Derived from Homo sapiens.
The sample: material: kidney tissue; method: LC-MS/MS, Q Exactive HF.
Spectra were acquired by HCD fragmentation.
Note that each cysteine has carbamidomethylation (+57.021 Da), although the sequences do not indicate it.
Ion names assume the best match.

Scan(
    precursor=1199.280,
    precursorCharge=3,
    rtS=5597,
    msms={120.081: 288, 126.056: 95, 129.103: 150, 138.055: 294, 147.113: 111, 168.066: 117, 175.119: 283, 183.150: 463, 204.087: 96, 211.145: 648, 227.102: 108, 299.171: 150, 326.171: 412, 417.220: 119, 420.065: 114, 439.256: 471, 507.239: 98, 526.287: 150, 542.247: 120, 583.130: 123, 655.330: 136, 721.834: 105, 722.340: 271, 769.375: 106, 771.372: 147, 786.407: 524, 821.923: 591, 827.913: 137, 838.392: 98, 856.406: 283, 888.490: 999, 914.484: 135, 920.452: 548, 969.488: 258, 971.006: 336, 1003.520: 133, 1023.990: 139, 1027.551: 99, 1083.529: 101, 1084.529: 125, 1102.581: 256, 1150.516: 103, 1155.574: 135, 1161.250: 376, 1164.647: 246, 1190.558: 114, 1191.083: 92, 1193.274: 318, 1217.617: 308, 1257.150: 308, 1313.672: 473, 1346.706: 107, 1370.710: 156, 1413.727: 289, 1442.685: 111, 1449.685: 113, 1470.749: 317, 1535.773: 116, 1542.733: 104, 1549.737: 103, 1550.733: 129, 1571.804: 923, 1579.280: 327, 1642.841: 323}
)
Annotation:
- y1 +R, 175.119
- y4 +NAG, 417.220
- y9, 888.490
- y10 +D, 1003.520
- y11 +V, 1102.581
- y12 +D, 1217.617
- y15 +PEK, 1571.804
- y15^2, 786.407
- y16 +A, 1642.841
- y16^2, 821.923
- y19^2 +NAI, 971.006
- y20^2 +I, 1027.551
- y25^2, 1313.672
- y27^2 +SI, 1413.727
- y28^2 +N, 1470.749
- y33^3, 1161.250
- b2 +LP, 211.145
- b4 +LD, 439.256
- b5 +S, 526.287
- b6 +E, 655.330
- b7 +N, 769.375
- b8 +S, 856.406
- b9 +I, 969.488
- b10 +N, 1083.529
- b8-18, 838.392
- a2, 183.150
- prec-17^3, 1193.274
- int(PE), 227.102
- int(INA), 299.171
- int(PLD), 326.171
- int(PLDSE), 542.247
- b10 M+1, 1084.529
Peptide matches: {"LPLDSENSINTEEVINAIAPEKDVDGLTSINAGR as its M+1 isotope": 0.90}
Calculated mass: 3593.8061 Da
Intensity explained: 66%